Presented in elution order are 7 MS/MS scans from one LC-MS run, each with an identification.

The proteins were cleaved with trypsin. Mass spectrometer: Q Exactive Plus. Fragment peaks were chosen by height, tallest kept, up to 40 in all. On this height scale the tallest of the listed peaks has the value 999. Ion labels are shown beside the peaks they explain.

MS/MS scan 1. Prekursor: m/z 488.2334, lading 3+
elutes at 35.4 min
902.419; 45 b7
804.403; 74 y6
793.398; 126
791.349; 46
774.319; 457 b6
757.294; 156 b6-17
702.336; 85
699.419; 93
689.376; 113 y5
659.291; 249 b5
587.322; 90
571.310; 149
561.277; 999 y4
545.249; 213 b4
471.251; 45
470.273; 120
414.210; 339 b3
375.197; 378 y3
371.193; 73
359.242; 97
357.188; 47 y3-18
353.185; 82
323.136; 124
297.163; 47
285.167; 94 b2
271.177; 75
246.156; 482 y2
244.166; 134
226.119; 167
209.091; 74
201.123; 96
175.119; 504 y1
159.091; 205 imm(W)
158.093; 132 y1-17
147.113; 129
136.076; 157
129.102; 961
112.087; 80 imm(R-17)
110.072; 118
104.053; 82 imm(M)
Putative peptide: RQEMNDKWEAR (almost certain, 99%)

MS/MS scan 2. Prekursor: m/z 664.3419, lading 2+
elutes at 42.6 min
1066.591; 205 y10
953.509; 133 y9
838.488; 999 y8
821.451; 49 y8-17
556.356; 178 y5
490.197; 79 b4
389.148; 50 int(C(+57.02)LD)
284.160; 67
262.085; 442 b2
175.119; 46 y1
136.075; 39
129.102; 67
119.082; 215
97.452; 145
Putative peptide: TC(+57.02)LDPNAPGVKR (highly likely, 90%)

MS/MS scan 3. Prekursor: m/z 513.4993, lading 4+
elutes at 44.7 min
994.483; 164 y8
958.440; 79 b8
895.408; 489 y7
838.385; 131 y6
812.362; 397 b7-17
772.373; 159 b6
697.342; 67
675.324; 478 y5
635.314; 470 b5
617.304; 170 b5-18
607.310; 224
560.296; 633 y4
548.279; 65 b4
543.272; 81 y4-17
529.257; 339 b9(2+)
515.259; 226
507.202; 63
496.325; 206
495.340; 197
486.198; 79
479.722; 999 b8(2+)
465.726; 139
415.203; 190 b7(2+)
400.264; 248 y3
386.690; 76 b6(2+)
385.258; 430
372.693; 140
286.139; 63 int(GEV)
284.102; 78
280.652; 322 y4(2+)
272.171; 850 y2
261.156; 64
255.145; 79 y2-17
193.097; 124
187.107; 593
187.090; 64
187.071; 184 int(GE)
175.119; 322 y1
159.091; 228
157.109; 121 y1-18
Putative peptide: RVEYSHGEVVGYDC(+57.02)KPR (almost certain, 99%)

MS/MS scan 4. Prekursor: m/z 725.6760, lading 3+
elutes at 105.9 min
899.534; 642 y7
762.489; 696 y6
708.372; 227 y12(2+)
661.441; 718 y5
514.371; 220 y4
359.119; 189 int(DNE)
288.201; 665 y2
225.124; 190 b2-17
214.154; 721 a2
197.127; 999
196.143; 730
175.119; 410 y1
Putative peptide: QIDNEC(+57.02)TGNEDHTFLILR (highly likely, 90%)

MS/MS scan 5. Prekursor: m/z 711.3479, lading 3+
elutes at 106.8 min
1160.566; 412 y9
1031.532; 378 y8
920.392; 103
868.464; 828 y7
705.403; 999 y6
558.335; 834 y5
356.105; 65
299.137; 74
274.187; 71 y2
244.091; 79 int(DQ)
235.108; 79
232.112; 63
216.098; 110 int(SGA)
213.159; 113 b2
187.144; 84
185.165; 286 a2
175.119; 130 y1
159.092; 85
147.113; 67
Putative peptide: IVSGAAETDQEYYFGQVVR (highly likely, 90%)

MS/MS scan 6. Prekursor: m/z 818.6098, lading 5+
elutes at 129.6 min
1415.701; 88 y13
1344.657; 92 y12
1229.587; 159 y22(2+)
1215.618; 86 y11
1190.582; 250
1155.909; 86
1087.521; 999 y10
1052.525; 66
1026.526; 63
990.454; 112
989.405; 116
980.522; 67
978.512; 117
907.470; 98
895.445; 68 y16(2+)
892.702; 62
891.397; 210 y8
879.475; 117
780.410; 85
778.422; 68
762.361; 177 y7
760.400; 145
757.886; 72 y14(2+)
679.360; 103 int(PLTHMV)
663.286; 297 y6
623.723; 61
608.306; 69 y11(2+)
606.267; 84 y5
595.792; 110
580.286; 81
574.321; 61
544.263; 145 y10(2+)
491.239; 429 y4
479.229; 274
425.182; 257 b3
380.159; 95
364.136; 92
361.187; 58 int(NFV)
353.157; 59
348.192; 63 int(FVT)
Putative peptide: YNFVTPLTHMVVTKPEGQEQFQVAEKPVEVGDGMQR (highly likely, 90%)

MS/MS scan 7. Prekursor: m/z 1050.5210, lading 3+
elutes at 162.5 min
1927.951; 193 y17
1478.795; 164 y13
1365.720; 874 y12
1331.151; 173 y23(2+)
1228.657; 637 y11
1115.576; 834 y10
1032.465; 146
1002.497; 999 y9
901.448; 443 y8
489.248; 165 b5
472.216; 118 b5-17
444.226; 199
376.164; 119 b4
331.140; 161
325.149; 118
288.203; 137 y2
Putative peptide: GFGNLGTEFWLGNDYLHLLTANGNQELR (highly likely, 90%)